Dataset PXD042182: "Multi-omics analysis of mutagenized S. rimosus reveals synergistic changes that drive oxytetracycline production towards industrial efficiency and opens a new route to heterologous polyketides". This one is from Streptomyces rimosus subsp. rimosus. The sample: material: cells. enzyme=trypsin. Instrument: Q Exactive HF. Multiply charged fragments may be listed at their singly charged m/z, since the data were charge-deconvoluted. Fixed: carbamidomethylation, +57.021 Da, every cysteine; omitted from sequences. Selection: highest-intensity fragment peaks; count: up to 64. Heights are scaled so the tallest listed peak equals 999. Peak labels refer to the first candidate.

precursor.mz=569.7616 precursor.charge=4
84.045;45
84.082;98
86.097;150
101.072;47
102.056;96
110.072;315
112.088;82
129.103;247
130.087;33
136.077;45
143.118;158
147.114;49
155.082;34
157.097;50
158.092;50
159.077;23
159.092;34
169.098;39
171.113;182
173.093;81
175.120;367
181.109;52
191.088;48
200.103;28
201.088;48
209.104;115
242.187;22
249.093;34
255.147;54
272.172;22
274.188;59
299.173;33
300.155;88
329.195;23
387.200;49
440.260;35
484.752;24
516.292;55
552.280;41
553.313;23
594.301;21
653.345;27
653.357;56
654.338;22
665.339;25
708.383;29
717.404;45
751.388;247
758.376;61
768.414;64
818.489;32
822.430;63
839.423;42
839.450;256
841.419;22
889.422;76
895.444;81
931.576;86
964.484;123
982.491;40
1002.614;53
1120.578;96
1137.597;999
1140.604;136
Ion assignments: y1 = 175.120 | imm H = 110.072 | imm E = 102.056 | imm R-NH3 = 112.088 | y7 = 895.444 | a2 = 173.093 | y1-NH3 = 158.092 | b2 = 201.088 | imm Q = 101.072 | imm E-H2O = 84.045
Peptide call: AEENASTGNHGVVDPTHQQER
Confidence: 60%
Observed mass: 2275.017 Da